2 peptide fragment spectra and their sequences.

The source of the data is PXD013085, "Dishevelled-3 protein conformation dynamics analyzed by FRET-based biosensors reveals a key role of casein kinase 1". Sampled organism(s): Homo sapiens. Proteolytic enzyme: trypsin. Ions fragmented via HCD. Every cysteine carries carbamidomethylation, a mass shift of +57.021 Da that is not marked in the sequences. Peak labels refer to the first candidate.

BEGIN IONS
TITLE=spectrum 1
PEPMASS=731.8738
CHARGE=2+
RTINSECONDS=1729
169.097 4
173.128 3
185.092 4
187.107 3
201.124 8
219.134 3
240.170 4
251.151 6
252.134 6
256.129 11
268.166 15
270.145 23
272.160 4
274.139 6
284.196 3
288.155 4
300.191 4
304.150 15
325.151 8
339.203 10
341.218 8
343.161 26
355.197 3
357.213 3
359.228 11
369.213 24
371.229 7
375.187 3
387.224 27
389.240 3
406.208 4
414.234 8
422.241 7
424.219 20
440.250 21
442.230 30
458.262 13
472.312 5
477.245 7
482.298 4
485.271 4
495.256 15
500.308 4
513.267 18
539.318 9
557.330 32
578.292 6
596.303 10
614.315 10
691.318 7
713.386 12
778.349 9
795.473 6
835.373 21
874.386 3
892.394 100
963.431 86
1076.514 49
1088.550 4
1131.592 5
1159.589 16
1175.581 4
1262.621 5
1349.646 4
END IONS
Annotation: 169.097 = internal AP | 173.128 = a2 | 185.092 = internal PS | 187.107 = internal SV | 201.124 = b2 | 256.129 = internal APS | 270.145 = b3-H2O | 274.139 = internal SSV | 284.196 = internal VLA | 288.155 = b3 | 300.191 = internal SVL | 304.150 = y3 | 341.218 = internal VLAG | 359.228 = a4 | 369.213 = b4-H2O | 371.229 = internal SVLA | 375.187 = y4 | 387.224 = b4 | 472.312 = a5 | 482.298 = b5-H2O | 500.308 = b5 | 691.318 = y6 | 778.349 = y7 | 835.373 = y8 | 874.386 = y9-H2O | 892.394 = y9 | 963.431 = y10 | 1076.514 = y11 | 1088.550 = b11 | 1131.592 = a12 | 1159.589 = b12 | 1175.581 = y12 | 1262.621 = y13 | 1349.646 = y14
Assignment: ISSVLAGGSCRAPST (confidence 0.90)

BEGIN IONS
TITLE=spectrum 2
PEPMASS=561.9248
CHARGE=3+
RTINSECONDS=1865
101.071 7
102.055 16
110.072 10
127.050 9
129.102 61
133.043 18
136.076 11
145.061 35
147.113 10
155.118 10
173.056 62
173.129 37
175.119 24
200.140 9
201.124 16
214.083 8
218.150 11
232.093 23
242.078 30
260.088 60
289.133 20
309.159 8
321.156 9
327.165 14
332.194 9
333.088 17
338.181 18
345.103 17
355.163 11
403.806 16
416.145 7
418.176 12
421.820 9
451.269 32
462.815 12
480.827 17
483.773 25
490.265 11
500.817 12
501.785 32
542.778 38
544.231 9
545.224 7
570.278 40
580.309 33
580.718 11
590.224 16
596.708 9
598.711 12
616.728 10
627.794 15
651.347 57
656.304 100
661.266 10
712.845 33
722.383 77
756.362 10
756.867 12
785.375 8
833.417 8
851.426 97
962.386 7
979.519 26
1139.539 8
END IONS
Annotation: 102.055 = imm E | 133.043 = imm C(cam) | 136.076 = imm Y | 145.061 = a2 | 173.056 = b2 | 173.129 = internal SL-CO | 175.119 = y1 | 201.124 = internal SL | 232.093 = a3 | 242.078 = b3-H2O | 260.088 = b3 | 289.133 = internal CK | 321.156 = y2-NH3 | 333.088 = internal GDC | 338.181 = y2 | 355.163 = b4-H2O | 418.176 = internal CKE | 451.269 = y3 | 490.265 = y8^2 | 545.224 = b6 | 570.278 = y9^2 | 580.309 = y4 | 627.794 = y10^2 | 651.347 = y5 | 656.304 = y11^2 | 712.845 = y12^2 | 722.383 = y6 | 756.362 = y13^2 | 756.867 = y13^2 M+1 | 833.417 = y7-H2O | 851.426 = y7 | 962.386 = b9 | 979.519 = y8
Assignment: DGSLGDCKEAAEIYR (confidence 0.99)
Organism: Homo sapiens